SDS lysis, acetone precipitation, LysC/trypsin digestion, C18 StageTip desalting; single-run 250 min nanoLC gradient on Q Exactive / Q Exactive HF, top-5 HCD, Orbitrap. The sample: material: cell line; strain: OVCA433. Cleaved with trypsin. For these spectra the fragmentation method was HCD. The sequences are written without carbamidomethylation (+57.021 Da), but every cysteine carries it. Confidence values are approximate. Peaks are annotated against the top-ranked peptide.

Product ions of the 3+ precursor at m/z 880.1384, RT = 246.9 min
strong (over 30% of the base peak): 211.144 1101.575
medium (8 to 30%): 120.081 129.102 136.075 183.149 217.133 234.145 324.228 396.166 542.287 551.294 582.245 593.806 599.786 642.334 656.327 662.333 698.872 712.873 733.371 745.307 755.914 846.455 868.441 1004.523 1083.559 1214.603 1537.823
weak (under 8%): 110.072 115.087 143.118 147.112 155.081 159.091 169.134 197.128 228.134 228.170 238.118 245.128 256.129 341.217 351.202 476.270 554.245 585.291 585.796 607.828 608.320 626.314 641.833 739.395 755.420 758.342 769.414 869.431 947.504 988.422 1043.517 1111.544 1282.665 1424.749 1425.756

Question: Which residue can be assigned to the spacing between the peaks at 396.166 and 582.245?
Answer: Peak-to-peak difference 186.079; matches tryptophan (W), residue mass 186.079.

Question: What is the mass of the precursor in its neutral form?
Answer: Mass (neutral) 2637.393 Da, computed as (m/z − 1.00728) × 3.

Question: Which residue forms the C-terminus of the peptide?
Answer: K = lysine.

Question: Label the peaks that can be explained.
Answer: 147.112 [y1 +K], 234.145 [y2 +S], 476.270 [y4 +IE], 662.333 [y6 +GE], 733.371 [y7 +A], 846.455 [y8 +I], 947.504 [y9 +T], 1004.523 [y10 +G], 1101.575 [y11 +P], 551.294 [y11^2], 607.828 [y12^2 +L], 396.166 [b3 +[-17.0265]-QFH], 582.245 [b4 +W], 745.307 [b5 +Y], 988.422 [b7 +KD], 1214.603 [b9 +LL], 656.327 [b10^2 +P], 712.873 [b11^2 +L], 1537.823 [b12 +L], 769.414 [b12^2], 129.102 [y1-H2O], 1083.559 [y11-H2O], 542.287 [y11-H2O^2], 155.081 [int. PG], 183.149 [int. LP-CO], 211.144 [int. LP], 238.118 [int. PGT-H2O], 256.129 [int. PGT], 324.228 [int. LLP], 110.072 [imm(H)], 120.081 [imm(F)], 136.075 [imm(Y)], 159.091 [imm(W)]

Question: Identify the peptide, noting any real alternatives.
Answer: [-17.0265]-QFHWYKDLLPLLPGTIAGEIESK [99%]

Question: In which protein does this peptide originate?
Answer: Integrin beta-8 (ITGB8, P26012), residues 347 to 369.

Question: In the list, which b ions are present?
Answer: b3, b4, b5, b7, b9, b10, b11 and b12.

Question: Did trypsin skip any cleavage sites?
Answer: Yes, 1; the enzyme did not cut after K6.